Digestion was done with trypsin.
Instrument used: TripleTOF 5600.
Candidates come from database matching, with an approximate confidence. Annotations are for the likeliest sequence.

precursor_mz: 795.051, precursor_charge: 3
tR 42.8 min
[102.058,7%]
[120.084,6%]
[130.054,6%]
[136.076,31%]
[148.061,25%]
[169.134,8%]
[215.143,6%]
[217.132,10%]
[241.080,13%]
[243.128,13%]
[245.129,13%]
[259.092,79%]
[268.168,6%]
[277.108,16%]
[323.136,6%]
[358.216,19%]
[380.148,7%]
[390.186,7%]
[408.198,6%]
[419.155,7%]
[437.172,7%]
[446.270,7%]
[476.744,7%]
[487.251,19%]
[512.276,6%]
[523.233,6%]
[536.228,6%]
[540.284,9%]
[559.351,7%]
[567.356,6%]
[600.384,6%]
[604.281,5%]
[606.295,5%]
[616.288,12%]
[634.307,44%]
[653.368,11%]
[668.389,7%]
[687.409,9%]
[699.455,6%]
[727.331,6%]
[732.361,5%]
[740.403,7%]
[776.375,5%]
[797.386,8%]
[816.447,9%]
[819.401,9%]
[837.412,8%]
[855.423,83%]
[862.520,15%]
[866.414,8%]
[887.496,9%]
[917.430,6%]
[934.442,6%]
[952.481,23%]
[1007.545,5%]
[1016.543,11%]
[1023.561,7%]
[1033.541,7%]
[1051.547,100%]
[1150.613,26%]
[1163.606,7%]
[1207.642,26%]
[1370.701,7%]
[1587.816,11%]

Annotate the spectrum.
* 1051.55 = b9
* 855.42 = b7
* 259.09 = y2-H2O
* 634.31 = y5
* 136.08 = immonium Y
* 1150.61 = b10
* 1207.64 = b11
* 148.06 = y1
* 952.48 = b8
* 358.22 = int(PFL)
* 277.11 = y2
* 245.13 = int(PF)
* 616.29 = y5-H2O
* 653.37 = b5
* 217.13 = int(PF-CO)
* 540.28 = b4
* 797.39 = y6
* 837.41 = b7-H2O
* 866.41 = b15-H2O^2
* 1370.70 = b12
* 740.40 = b6
* 1033.54 = b9-H2O
* 476.74 = b8^2
* 390.19 = y3
* 437.17 = int(GYTD)
* 380.15 = int(YTD)
* 1023.56 = a9

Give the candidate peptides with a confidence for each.
KTFYLSDPVVGYTDYPFLEE (secure, 99%)